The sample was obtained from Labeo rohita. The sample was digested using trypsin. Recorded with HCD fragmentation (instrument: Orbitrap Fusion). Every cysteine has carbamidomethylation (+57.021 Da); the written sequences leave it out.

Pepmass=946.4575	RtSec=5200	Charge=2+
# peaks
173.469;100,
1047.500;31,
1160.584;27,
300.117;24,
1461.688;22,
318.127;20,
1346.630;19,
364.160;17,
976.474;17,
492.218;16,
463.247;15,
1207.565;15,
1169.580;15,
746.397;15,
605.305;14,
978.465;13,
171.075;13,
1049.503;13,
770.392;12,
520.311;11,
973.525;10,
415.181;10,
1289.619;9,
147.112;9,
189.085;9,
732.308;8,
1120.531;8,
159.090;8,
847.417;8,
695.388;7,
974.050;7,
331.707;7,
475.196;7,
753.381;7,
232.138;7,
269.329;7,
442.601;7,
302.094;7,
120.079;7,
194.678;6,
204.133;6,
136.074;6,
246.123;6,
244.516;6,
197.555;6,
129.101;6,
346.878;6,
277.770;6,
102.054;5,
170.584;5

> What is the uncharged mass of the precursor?
Multiplying (m/z − 1.00728) by 2 gives a neutral mass of 1890.900 Da.

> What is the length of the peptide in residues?
The peptide has 17 residues.

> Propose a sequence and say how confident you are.
STELDGELAEELLQCGK
Posterior probability: 90%

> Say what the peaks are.
102.054  immonium E
129.101  y1-H2O
147.112  y1
171.075  b2-H2O
189.085  b2
204.133  y2
300.117  b3-H2O
302.094  int. DGE
318.127  b3
364.160  y3
415.181  int. ELDG
475.196  y4-NH3
492.218  y4
605.305  y5
732.308  b7
847.417  y7
976.474  y8
1047.500  y9
1160.584  y10
1289.619  y11
1346.630  y12
1461.688  y13

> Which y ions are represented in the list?
y1, y2, y3, y4, y5, y7, y8, y9, y10, y11, y12 and y13.

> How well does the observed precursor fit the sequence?
That is an error of +6.5 ppm, since the calculated m/z is 946.4513.